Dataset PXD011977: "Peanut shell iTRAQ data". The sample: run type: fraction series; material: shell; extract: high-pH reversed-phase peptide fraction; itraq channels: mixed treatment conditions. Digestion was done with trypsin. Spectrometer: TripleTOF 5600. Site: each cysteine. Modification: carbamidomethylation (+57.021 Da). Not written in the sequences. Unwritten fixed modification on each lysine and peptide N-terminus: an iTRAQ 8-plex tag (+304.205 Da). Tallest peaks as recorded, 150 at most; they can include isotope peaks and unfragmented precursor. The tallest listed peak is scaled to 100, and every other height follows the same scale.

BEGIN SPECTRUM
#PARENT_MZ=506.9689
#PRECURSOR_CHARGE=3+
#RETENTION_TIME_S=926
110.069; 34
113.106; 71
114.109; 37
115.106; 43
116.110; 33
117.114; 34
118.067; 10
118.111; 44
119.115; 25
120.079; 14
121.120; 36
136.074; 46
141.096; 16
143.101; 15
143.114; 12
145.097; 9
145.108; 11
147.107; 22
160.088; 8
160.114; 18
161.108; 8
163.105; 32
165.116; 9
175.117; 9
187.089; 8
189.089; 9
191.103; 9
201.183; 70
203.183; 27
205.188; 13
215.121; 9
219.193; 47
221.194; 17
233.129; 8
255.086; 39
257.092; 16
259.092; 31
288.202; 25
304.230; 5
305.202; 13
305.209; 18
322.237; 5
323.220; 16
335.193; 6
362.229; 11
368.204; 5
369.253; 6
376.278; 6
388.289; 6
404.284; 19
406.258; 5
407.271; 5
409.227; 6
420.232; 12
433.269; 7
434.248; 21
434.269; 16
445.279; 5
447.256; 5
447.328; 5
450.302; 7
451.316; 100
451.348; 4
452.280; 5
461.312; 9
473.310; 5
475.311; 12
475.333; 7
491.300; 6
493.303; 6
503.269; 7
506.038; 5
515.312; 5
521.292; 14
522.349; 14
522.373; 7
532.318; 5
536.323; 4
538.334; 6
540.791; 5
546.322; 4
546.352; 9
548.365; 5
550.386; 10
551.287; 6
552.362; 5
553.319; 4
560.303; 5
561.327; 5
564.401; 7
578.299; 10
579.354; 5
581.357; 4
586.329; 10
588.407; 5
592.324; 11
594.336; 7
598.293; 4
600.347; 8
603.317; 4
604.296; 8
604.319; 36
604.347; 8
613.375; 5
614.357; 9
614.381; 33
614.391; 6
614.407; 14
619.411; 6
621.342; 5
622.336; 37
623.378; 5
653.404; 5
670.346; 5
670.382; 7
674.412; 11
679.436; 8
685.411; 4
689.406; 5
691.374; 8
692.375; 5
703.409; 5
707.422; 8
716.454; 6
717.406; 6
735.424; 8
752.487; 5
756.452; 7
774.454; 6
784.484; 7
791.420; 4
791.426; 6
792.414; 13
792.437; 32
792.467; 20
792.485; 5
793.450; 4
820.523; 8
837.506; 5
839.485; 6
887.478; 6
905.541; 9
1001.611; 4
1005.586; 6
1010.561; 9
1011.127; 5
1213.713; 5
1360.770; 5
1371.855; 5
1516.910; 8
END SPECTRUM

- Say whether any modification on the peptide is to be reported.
  Modifications to report: none.

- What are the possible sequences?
  ESTIGIYK
ID confidence: 0.99
Not ruled out: none close

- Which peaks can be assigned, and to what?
  reporter (113.106) | reporter (114.109) | reporter (115.106) | reporter (116.110) | reporter (117.114) | reporter (118.111) | reporter (119.115) | reporter (121.120) | Imm-Y (136.074) | a1 (406.258) | b1 (434.248) | y1 (451.316) | y6-NH3^2+ (491.300) | b2-H2O (503.269) | b2 (521.292) | a3 (594.336) | b3-H2O (604.319) | y2 (614.381) | b3 (622.336) | a4 (707.422) | b4-H2O (717.406) | b4 (735.424) | y4 (784.484) | b5 (792.437) | b6 (905.541)

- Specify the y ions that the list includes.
  y1, y2 and y4.